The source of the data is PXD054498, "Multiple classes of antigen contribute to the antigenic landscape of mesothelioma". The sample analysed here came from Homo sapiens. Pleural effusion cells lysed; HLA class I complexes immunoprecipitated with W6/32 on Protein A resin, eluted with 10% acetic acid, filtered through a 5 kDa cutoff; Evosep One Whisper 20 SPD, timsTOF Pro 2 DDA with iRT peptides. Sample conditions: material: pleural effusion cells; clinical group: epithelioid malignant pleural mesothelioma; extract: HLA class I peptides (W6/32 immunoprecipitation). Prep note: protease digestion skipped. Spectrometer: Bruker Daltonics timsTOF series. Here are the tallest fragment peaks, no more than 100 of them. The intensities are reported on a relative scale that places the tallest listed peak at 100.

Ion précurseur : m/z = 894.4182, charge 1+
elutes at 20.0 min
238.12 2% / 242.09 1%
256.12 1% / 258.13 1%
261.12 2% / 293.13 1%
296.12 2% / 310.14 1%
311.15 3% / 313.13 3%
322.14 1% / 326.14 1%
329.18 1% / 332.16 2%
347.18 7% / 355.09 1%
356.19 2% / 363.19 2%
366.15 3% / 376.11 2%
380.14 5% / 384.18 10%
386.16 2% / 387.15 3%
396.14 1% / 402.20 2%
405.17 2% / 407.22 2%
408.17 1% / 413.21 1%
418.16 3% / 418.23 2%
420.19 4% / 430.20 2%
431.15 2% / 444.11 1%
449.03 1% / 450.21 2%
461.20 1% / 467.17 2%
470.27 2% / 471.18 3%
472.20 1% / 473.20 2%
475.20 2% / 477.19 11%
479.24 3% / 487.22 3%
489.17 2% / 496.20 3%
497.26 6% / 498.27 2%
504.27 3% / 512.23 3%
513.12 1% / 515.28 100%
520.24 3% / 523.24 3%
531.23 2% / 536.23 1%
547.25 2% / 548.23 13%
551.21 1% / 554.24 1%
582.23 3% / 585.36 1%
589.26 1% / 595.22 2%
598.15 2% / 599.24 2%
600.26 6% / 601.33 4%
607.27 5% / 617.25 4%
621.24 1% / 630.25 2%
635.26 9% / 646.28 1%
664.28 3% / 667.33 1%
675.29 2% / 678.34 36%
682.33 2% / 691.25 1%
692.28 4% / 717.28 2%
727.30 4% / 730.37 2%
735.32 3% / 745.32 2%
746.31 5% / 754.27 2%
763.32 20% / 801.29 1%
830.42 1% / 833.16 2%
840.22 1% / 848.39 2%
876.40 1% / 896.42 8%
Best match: SEYPASGAL, probability 99%
Error: -2.4 ppm; Share of listed intensity explained: 60%; Bonds covered: 7 of 8; Species: Homo sapiens; Neutral mass: 893.411 Da; Residues whose order the peaks leave open: S1-E2
Identified fragments:
238.12	int(PAS-H2O)
256.12	int(PAS)
261.12	int(YP)
329.18	y4-H2O
332.16	int(YPA)
380.14	b3
384.18	int(PASGA)
418.23	y5
461.20	int(EYPA)
477.19	b4
497.26	y6-H2O
515.28	y6
520.24	a5
548.23	b5
607.27	a6
617.25	b6-H2O
635.26	b6
664.28	a7
678.34	y7
692.28	b7
735.32	a8
745.32	b8-H2O
763.32	b8
876.40	prec-H2O